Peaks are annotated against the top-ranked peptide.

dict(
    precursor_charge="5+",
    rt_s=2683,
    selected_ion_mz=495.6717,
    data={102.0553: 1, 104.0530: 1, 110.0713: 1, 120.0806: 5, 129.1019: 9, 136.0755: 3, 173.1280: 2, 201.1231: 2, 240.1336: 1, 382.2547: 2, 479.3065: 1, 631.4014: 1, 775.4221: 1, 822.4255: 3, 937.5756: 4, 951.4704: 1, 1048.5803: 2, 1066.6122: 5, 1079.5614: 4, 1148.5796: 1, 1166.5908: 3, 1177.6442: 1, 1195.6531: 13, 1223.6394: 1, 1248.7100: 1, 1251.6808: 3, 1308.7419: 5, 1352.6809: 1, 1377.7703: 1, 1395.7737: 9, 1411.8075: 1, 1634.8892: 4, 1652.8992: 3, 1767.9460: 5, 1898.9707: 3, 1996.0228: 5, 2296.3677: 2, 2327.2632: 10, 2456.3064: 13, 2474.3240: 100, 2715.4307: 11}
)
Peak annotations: 102.0553 [E immonium], 104.0530 [M immonium], 120.0806 [F immonium], 382.2547 [b3], 479.3065 [b4], 822.4255 [b7], 937.5756 [y7], 951.4704 [b8], 1066.6122 [y8], 1079.5614 [b9], 1148.5796 [b10-H2O], 1166.5908 [b10], 1177.6442 [y9-H2O], 1195.6531 [y9], 1308.7419 [y10], 1377.7703 [y11-H2O], 1395.7737 [y11], 1634.8892 [y13-H2O], 1652.8992 [y13], 1767.9460 [y14], 1898.9707 [y15], 1996.0228 [y16], 2474.3240 [prec]
Top candidate: PRKPPMDEKSLEEARKIFRF
Confidence in the match: near certain, 99%
Mods: none | Precursor error: -1.7 ppm | Bond coverage: 11 of 19 | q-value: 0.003 | Protein match: Glutathione S-transferase A1 (GSTA1, P08263) | Protein's organism: Homo sapiens | Order not shown by the fragments: P1-K3, A14-F20

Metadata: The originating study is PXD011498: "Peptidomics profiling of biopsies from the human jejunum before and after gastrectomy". The analysed material came from Homo sapiens. The peptides were not produced by a protease digestion step. Run on Q Exactive.